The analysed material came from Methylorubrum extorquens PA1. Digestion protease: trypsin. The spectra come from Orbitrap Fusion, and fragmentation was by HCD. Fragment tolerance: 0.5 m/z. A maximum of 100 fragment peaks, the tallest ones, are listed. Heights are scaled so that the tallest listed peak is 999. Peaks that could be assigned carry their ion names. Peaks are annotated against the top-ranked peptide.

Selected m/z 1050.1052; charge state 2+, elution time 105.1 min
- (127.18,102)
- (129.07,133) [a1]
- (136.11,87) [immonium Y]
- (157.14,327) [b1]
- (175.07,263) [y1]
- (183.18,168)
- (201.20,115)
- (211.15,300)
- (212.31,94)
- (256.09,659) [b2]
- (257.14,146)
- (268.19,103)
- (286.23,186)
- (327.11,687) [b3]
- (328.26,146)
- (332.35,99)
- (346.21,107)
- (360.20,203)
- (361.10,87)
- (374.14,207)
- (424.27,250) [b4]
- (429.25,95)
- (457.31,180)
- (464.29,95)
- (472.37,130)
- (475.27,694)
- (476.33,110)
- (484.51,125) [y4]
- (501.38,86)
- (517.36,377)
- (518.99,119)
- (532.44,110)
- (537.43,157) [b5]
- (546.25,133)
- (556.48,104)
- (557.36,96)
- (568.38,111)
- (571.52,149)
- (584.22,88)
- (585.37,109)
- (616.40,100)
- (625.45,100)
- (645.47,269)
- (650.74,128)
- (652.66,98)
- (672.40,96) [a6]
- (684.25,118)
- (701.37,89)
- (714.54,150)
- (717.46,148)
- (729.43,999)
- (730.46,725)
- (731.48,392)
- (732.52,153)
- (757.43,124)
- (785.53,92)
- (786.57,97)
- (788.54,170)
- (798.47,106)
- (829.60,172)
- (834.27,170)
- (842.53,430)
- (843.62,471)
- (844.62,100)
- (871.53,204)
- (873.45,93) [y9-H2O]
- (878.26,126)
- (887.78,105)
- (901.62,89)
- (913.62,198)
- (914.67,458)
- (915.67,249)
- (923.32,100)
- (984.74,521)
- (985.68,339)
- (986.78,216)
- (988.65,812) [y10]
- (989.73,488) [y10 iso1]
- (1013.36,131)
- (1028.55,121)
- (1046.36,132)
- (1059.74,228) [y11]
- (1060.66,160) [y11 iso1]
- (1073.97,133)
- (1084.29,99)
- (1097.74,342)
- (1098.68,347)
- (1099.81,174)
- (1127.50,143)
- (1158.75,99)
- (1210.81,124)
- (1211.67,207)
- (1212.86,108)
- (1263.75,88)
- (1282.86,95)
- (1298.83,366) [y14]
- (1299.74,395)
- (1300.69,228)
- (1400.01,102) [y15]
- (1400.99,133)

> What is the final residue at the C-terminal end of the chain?
R (arginine).

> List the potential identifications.
[Carbamyl]-IVAPLYTPAAAPAPAPAPLVR, probability 0.90

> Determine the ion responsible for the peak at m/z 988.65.
For m/z 988.65, the assignment is y10: the last 10 residues (PAPAPAPLVR), charge 1+.

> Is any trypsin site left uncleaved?
It has none.